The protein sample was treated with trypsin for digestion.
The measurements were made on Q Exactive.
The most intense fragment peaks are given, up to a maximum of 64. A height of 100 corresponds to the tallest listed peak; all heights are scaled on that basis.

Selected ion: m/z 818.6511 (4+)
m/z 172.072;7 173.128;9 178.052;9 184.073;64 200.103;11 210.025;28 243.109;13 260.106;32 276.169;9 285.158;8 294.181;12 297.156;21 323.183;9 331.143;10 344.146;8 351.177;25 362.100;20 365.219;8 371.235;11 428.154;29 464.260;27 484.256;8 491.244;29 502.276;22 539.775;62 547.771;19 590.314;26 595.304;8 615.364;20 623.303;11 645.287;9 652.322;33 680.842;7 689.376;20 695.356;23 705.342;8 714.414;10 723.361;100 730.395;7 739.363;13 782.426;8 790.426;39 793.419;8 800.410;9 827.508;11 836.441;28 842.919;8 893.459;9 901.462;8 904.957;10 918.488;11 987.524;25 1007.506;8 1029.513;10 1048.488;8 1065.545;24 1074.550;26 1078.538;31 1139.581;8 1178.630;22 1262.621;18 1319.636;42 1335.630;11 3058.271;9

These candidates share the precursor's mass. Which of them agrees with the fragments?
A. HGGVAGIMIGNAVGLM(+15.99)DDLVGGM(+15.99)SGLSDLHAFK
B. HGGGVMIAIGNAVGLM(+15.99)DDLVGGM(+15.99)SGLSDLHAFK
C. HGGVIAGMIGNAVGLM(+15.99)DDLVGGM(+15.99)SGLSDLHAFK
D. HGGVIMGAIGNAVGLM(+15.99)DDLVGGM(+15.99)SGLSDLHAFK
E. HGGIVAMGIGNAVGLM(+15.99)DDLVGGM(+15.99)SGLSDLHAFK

Final answer: D, HGGVIMGAIGNAVGLM(+15.99)DDLVGGM(+15.99)SGLSDLHAFK.

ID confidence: 99%
Annotation:
172.072: GN internal
243.109: GNA internal
260.106: MGA internal
276.169: y2-H2O+
285.158: IGN internal
294.181: y2+
323.183: a4+
344.146: DDL internal
351.177: b4+
365.219: y3+
464.260: b5+
502.276: y4+
539.775: b12++
595.304: b6+
615.364: y5+
652.322: b7+
705.342: b8-H2O+
723.361: b8+
730.395: y6+
739.363: b16-NH3++
836.441: b9+
893.459: b10+
987.524: y9+
1007.506: b11+
1074.550: y10+
1078.538: b12+
1335.630: y13+